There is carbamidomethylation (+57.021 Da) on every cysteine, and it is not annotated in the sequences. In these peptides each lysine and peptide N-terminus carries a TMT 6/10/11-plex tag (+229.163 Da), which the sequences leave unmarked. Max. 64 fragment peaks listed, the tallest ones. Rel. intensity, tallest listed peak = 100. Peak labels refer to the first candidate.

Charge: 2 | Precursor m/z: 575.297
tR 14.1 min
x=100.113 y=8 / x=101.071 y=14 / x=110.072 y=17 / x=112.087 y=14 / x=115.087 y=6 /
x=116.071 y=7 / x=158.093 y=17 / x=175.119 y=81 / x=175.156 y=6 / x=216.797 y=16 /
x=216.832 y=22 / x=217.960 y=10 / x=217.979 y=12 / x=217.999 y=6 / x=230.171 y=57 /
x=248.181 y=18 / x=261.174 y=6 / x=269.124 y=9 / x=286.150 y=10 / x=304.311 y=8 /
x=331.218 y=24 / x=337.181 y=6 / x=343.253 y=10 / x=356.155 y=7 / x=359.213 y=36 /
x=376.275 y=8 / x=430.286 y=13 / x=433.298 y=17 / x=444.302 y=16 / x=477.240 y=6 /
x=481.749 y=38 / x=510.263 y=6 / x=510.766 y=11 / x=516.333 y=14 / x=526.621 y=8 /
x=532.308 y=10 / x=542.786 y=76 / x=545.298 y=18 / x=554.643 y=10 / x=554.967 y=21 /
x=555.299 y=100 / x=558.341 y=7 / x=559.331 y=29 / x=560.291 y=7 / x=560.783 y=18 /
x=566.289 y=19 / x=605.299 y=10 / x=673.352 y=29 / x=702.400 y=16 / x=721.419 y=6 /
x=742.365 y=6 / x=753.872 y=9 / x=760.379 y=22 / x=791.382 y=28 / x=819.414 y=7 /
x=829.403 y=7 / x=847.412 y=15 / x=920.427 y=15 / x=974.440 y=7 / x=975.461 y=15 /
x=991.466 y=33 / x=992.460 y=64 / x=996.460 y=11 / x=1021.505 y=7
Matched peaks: 101.071 Q immonium, 112.087 R-NH3 immonium, 158.093 y1-NH3, 175.119 y1, 230.171 whole tag, 286.150 y2-NH3, 331.218 a1, 359.213 b1, 477.240 y4, 545.298 b2, 566.289 precursor-H2O++, 605.299 y5, 673.352 b3, 742.365 b4-H2O, 760.379 b4, 791.382 y6, 819.414 a5, 829.403 b5-H2O, 847.412 b5, 975.461 b6
Call: EWQSSQR
How sure: secure, 99%
Mods: only the fixed ones | Monoisotopic mass: 1148.5777 Da | Backbone bonds with an ion: 6 of 6 | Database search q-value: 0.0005 | Taxon: Rattus norvegicus | Observed mass: 1148.579 Da

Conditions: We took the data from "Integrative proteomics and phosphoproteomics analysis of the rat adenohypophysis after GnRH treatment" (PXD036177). Derived from Rattus norvegicus. Sample conditions: material: adenohypophysis; multiplexed conditions: negative control and GnRH (gonadorelin) treated. Digestion enzyme: trypsin. Data were collected with HCD fragmentation on Q Exactive HF.